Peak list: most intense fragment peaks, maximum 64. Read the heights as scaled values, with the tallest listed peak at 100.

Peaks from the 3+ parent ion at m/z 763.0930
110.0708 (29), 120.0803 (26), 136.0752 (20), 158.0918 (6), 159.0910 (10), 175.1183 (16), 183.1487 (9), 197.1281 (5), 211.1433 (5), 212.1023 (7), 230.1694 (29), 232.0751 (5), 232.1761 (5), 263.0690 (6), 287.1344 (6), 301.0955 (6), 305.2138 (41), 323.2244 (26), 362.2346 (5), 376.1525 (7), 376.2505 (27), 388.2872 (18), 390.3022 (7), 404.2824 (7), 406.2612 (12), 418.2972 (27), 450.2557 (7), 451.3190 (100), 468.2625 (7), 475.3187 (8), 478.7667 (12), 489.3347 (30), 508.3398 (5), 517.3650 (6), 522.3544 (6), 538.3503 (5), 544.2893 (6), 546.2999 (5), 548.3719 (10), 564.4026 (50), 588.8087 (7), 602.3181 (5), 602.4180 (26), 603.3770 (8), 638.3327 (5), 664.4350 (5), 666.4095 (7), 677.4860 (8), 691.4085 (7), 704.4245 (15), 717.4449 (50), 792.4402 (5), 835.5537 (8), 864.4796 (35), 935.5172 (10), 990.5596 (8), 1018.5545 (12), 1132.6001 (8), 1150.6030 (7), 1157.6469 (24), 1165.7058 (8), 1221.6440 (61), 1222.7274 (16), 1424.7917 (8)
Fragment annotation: 232.08 (int. AC(cam)), 263.07 (int. DM(ox)), 287.13 (int. ATN), 305.21 (cleaved tag), 376.15 (int. LDM(ox)), 390.30 (a1), 418.30 (b1), 451.32 (y1), 489.33 (b2), 564.40 (y2), 602.42 (b3), 677.49 (y3), 717.44 (b4), 835.55 (y5), 864.48 (b5), 935.52 (b6), 1018.55 (b7-H2O), 1132.60 (b8-H2O), 1150.60 (b8), 1157.65 (b9-CH4SO), 1221.64 (b9)
Rank 1: (tmtpro)-LALDM(ox)ATNAAC(cam)ASLLK(tmtpro)
Estimated confidence: 0.99
Elemental formula: C86[13C]14H173N21[15N]4O30S2 | Precursor mass error: -0.0 ppm | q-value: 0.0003 | Taxon: Mus musculus | Neutral mass: 2286.257 Da

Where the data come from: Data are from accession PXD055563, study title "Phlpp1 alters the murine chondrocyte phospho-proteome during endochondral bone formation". In terms of species, the sample is from Mus musculus. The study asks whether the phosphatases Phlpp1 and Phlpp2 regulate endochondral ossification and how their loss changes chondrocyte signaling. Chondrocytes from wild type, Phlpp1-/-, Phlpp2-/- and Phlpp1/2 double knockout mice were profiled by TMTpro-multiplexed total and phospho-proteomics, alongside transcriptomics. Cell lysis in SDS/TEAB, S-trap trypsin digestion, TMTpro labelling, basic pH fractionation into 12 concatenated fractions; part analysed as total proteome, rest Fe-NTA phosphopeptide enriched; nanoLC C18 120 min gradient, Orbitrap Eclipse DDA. Recorded for this sample: material: chondrocytes; extract: total protein (unenriched); fraction: 02. enzyme=trypsin.